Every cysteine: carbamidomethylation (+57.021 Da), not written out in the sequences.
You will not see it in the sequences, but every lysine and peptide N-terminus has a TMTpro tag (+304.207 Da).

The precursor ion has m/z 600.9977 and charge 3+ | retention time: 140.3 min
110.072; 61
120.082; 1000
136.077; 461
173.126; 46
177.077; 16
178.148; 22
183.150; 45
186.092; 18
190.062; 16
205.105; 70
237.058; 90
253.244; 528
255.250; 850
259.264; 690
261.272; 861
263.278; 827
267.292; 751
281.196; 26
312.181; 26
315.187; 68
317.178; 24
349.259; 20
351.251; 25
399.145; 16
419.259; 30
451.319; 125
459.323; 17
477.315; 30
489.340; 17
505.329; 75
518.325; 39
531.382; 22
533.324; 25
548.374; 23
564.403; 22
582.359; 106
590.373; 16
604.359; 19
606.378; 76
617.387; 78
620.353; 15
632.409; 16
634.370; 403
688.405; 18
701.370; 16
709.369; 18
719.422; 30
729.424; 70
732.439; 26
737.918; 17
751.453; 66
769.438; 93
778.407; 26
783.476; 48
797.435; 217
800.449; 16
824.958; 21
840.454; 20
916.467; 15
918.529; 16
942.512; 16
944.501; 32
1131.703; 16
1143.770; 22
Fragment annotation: y1 (451.319) | y2 (582.359) | y3 (729.424) | b2 (505.329) | b3 (634.370) | b4 (797.435) | b5 (944.501) | y4-NH3 (840.454) | a3 (606.378) | a4 (769.438) | imm F (120.082) | imm Y (136.077)
Proposed peptide: SLEYFQFMK [almost certain]
Modified residues: only the fixed ones
Theoretical neutral mass: 1799.9777 Da
Precursor mass error: -3.6 ppm
Share of listed intensity explained: 31%
Peptide ends: one end was not made by the enzyme
Order taken from the database: S1-L2

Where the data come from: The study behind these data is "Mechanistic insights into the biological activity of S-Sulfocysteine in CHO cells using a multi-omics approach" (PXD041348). Species: Cricetulus griseus. Experimental condition: run type: fraction series; strain: CHO-K1 GS; material: cells; extract: tryptic peptides, high pH reversed-phase fraction; fraction: fraction 4. Proteins were digested with trypsin. Mass spectrometer used: timsTOF Pro.